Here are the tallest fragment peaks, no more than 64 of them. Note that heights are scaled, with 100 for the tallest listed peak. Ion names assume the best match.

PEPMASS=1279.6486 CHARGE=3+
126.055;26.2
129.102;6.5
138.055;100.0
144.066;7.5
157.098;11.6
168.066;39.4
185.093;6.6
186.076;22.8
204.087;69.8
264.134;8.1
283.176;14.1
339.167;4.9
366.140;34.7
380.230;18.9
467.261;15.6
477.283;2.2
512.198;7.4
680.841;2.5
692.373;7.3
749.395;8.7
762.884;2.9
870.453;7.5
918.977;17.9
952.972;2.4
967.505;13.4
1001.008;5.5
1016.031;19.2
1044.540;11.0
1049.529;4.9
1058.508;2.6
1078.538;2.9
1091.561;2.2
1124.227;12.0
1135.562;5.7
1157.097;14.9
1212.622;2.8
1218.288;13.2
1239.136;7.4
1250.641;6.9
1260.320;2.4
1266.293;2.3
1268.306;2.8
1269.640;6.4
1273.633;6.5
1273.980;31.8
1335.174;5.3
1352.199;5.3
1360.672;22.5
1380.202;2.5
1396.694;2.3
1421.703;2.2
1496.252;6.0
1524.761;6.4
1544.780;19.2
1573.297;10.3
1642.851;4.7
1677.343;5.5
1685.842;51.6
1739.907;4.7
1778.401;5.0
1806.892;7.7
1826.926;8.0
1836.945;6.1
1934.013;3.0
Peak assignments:
* 157.098 = a2
* 185.093 = b2
* 264.134 = b3-H2O
* 283.176 = int(PGK)
* 339.167 = b4
* 380.230 = int(PPGK)
* 467.261 = b5
* 477.283 = int(PPGKP)
* 680.841 = y13(2+)
* 692.373 = b7
* 749.395 = b8
* 762.884 = b16(2+)
* 870.453 = y17(2+)
* 918.977 = y18(2+)
* 967.505 = y19(2+)
* 1001.008 = b21(2+)
* 1016.031 = y20(2+)
* 1044.540 = y21(2+)
* 1049.529 = b22(2+)
* 1078.538 = y10
* 1135.562 = y11
* 1157.097 = y23(2+)
* 1212.622 = y24-NH3(2+)
* 1218.288 = y37(3+)
* 1239.136 = b26(2+)
* 1250.641 = y38(3+)
* 1269.640 = y25-NH3(2+)
* 1273.980 = precursor-NH3(3+)
* 1335.174 = y27(2+)
* 1360.672 = y13
* 1380.202 = b29(2+)
* 1396.694 = b15
* 1496.252 = y30(2+)
* 1524.761 = b16
* 1544.780 = y31(2+)
* 1573.297 = y32(2+)
* 1642.851 = y16
* 1677.343 = y34-NH3(2+)
* 1685.842 = y34(2+)
* 1739.907 = y17
* 1778.401 = y36(2+)
* 1806.892 = b19
* 1826.926 = y37(2+)
* 1836.945 = y18
* 1934.013 = y19
Plausible peptides:
1. SPPGKPQGPPPQGGNQPQGPPPPPGKPQGPPQQGGNRPQ - 99%
PTMs: none | Formula: C167H258N54O51 | Calculated monoisotopic mass: 3835.9255 Da | Protein match: Basic salivary proline-rich protein 1 (PRB1, P04280) | Protein's organism: Homo sapiens

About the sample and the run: The sample originates from Homo sapiens. The sample: material: stimulated saliva; extract: LysC and trypsin digest; method: nano-LC C18 reversed phase, Q Exactive HF, top12 DDA HCD. The experiment used HCD for fragmentation.